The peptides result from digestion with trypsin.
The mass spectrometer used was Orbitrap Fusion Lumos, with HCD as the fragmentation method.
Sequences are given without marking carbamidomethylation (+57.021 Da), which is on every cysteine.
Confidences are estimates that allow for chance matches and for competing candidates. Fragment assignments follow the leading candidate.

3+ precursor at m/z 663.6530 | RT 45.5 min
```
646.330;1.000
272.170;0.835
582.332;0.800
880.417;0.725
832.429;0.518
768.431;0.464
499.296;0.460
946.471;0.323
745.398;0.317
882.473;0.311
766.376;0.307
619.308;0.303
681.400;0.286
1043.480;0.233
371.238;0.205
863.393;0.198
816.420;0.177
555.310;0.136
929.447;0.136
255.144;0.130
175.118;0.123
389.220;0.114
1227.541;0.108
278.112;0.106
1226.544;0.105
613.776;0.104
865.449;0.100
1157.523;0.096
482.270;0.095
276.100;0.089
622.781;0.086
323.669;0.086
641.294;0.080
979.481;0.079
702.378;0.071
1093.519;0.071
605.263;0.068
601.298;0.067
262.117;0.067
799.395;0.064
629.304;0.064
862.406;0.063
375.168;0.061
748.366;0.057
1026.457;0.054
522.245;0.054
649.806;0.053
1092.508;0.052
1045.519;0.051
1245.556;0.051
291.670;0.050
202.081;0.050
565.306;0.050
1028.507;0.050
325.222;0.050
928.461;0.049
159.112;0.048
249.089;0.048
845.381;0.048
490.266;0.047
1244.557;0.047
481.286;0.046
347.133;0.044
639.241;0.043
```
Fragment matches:
175.118  y1 +R
272.170  y2 +P
371.238  y3 +V
499.296  y4 +Q
646.330  y5 +M(+15.99)
323.669  y5++
745.398  y6 +V
832.429  y7 +S
946.471  y8 +N
389.220  b3 +KLM(+15.99)
490.266  b4 +T
619.308  b5 +E
766.376  b6 +F
880.417  b7 +N
1043.480  b8 +Y
522.245  b8++
1157.523  b9 +N
1244.557  b10 +S
622.781  b10++
255.144  y2-NH3
481.286  y4-H2O
482.270  y4-NH3
582.332  y5-CH4SO
629.304  y5-NH3
291.670  y5-CH4SO++
681.400  y6-CH4SO
768.431  y7-CH4SO
882.473  y8-CH4SO
928.461  y8-H2O
929.447  y8-NH3
1092.508  y9-NH3
325.222  b3-CH4SO
555.310  b5-CH4SO
601.298  b5-H2O
702.378  b6-CH4SO
748.366  b6-H2O
816.420  b7-CH4SO
862.406  b7-H2O
863.393  b7-NH3
979.481  b8-CH4SO
1026.457  b8-NH3
1093.519  b9-CH4SO
1226.544  b10-H2O
613.776  b10-H2O++
202.081  internal NS
249.089  internal M(+15.99)T
262.117  internal FN
276.100  internal M(+15.99)Q
278.112  internal NY
375.168  internal VM(+15.99)Q
1227.541  b10-H2O iso1
1245.556  b10 iso1
Interpretation: KLM(+15.99)TEFNYNSVM(+15.99)QVPR
Confidence: secure, 99%
Modifications: oxidation on M3 and oxidation on M12
Chemical formula: C86H137N23O27S2
Theoretical neutral mass: 1987.9496 Da
Mass error: -6.2 ppm
Share of listed intensity explained: 94%
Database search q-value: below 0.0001
Neutral mass: 1987.937 Da